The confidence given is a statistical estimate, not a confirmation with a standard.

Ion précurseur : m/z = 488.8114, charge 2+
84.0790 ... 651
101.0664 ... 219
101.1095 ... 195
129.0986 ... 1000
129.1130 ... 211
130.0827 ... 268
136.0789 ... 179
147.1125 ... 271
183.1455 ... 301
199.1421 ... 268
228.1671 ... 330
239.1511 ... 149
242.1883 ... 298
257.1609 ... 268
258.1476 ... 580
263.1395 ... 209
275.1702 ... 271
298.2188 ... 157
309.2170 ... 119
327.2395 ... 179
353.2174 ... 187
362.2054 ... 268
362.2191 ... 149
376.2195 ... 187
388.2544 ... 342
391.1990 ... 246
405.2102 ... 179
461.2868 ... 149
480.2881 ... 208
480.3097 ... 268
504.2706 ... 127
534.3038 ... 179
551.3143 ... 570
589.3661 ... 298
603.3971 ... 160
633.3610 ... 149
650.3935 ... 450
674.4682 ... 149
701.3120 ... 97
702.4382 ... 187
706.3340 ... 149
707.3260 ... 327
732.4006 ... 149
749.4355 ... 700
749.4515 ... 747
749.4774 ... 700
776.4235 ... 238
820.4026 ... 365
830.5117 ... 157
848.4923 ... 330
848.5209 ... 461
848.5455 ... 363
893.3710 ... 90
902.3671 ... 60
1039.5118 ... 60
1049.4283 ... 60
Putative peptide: KVVVYLQK, near certain, 99%
Mods: none | Precursor mass error: -3.5 ppm | Cleavages seen: 7 of 7 | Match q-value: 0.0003 | Source protein: Dipeptidyl peptidase 1 (CTSC, P53634) | Species: Homo sapiens | Order not fixed by the main ion series: none
Peak annotations:
- 749.4515: y6
- 84.0790: imm(K-NH3)
- 258.1476: y2-NH3
- 551.3143: y4
- 848.5209: y7
- 388.2544: y3
- 228.1671: b2
- 589.3661: b5
- 147.1125: y1
- 275.1702: y2
- 257.1609: y2-H2O
- 362.2054: int(VVY)
- 376.2195: int(VYL)
- 327.2395: b3
- 405.2102: int(YLQ)
- 830.5117: b7
- 633.3610: y5-NH3

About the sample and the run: The biological source of the sample is Homo sapiens. The sample: strain: induced pluripotent stem cell line 606A1, passage 46; material: cell lysate. The proteins had been digested by trypsin. Run on TripleTOF 5600.